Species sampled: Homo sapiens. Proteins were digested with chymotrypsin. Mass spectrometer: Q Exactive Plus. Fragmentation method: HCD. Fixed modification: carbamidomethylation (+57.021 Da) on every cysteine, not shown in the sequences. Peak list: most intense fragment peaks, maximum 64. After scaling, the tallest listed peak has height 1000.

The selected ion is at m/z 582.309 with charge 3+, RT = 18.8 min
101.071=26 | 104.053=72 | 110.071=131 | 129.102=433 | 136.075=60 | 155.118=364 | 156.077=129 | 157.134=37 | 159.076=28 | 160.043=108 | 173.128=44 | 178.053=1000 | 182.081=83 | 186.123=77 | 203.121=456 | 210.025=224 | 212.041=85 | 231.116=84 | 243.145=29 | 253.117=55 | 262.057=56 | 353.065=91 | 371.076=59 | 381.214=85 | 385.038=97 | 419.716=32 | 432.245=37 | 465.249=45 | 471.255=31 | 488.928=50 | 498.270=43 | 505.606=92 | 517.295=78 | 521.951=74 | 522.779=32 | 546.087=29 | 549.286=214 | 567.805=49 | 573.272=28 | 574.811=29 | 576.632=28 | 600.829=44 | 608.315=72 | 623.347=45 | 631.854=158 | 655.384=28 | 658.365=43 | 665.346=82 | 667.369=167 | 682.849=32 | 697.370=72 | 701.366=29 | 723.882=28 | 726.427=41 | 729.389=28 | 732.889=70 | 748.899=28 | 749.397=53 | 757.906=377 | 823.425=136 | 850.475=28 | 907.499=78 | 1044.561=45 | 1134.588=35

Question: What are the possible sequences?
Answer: VMGKEGVHGGGLNKKAY
Estimated probability: 99%

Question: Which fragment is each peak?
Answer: 203.12 a2, 757.91 y15²⁺, 549.29 y16³⁺, 823.43 y16²⁺, 110.07 immonium H, 505.61 y15³⁺, 381.21 y3, 231.12 b2, 182.08 y1, 665.35 y13²⁺, 907.50 y9, 104.05 immonium M, 136.08 immonium Y, 253.12 y2, 749.40 y15-NH3²⁺, 623.35 y5, 1044.56 y10, 600.83 y12²⁺, 682.85 b14²⁺, 419.72 b8²⁺, 522.78 y10²⁺, 701.37 b7, 729.39 y14²⁺, 748.90 y15-H2O²⁺, 576.63 precursor-NH3³⁺, 850.48 y8